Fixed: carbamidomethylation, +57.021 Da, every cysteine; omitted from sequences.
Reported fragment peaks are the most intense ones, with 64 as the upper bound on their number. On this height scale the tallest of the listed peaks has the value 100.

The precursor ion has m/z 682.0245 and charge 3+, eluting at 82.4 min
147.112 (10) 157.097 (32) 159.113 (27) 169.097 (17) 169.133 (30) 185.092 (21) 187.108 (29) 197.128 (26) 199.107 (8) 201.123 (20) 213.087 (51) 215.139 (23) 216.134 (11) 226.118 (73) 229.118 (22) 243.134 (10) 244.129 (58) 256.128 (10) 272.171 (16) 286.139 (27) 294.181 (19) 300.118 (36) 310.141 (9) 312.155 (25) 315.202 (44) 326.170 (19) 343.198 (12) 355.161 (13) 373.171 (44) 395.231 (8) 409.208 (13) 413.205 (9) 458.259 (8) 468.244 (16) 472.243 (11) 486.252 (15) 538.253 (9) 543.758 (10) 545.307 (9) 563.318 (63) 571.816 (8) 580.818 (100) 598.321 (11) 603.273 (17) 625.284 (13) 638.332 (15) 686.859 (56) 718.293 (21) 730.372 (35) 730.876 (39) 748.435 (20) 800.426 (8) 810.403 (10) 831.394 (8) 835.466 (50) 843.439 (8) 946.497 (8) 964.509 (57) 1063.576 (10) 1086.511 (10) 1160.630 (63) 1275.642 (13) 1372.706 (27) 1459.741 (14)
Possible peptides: {"VSGVEISPDPVESGKPATFK": "99%"}
Calculated mass: 2043.0524 Da
Error: -0.4 ppm
Share of listed intensity explained: 88%
Backbone bonds with an ion: 16 of 19
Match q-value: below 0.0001
Measured neutral mass: 2043.052 Da
Assignments:
m/z 147.112: y(1)
m/z 294.181: y(2)
m/z 395.231: y(3)
m/z 563.318: y(5)
m/z 748.435: y(7)
m/z 835.466: y(8)
m/z 964.509: y(9)
m/z 1063.576: y(10)
m/z 1160.630: y(11)
m/z 580.818: y(11)(2+)
m/z 638.332: y(12)(2+)
m/z 1372.706: y(13)
m/z 686.859: y(13)(2+)
m/z 1459.741: y(14)
m/z 730.372: y(14)(2+)
m/z 187.108: b(2)
m/z 244.129: b(3)
m/z 343.198: b(4)
m/z 472.243: b(5)
m/z 545.307: y(5)-H2O
m/z 946.497: y(9)-H2O
m/z 571.816: y(11)-H2O(2+)
m/z 169.097: b(2)-H2O
m/z 226.118: b(3)-H2O
m/z 159.113: a(2)
m/z 216.134: a(3)
m/z 315.202: a(4)
m/z 157.097: int(GV)
m/z 169.133: int(PV-CO)
m/z 185.092: int(SP)
m/z 197.128: int(PV)
m/z 201.123: int(IS)
m/z 213.087: int(PD)
m/z 215.139: int(EI-CO)
m/z 229.118: int(VE)
m/z 243.134: int(EI)
m/z 286.139: int(GVE)
m/z 300.118: int(SPD)
m/z 310.141: int(PDP)
m/z 312.155: int(DPV)
m/z 326.170: int(PVE)
m/z 373.171: int(SGVE)
m/z 409.208: int(PDPV)
m/z 413.205: int(ISPD)
m/z 538.253: int(PDPVE)
m/z 598.321: int(PVESGK)
m/z 625.284: int(PDPVES)
m/z 730.876: y(14)(2+) M+1

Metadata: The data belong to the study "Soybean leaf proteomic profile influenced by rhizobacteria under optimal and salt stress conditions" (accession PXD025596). Sample origin: Glycine max. Sample conditions: material: leaf; setting: growth chamber, vermiculite; time: 28 days after planting. Proteins were digested with trypsin. Acquisition was done on Q Exactive HF.